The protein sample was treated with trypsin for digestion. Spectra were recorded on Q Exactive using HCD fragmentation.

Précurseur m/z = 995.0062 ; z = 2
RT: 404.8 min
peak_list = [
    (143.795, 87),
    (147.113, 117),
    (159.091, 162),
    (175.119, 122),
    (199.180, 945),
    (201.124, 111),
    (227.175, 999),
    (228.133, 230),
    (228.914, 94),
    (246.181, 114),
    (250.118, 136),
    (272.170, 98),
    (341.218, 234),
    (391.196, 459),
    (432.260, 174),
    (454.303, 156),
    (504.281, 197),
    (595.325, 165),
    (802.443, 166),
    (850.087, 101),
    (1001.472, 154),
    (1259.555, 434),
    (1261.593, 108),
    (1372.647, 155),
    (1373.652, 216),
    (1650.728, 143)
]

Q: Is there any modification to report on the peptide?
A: Modifications to report: none.

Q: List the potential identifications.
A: LLINYIEENYEYWVK - high

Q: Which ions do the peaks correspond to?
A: 147.113 = y1 | 159.091 = immonium W | 199.180 = a2 | 227.175 = b2 | 228.133 = int IN | 246.181 = y2 | 341.218 = int LIN | 391.196 = int INY | 432.260 = y3 | 454.303 = b4 | 504.281 = int LINY | 595.325 = y4 | 1001.472 = y7 | 1259.555 = y9 | 1372.647 = y10 | 1373.652 = y10 iso1

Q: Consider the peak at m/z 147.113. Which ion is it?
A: The peak at m/z 147.113 is the ion y1, which here means the last residue (K), charge 1+.

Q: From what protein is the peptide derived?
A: Phosphodiesterase (TRIADDRAFT_22319, B3RSH4, Trichoplax adhaerens), residues 366 to 380.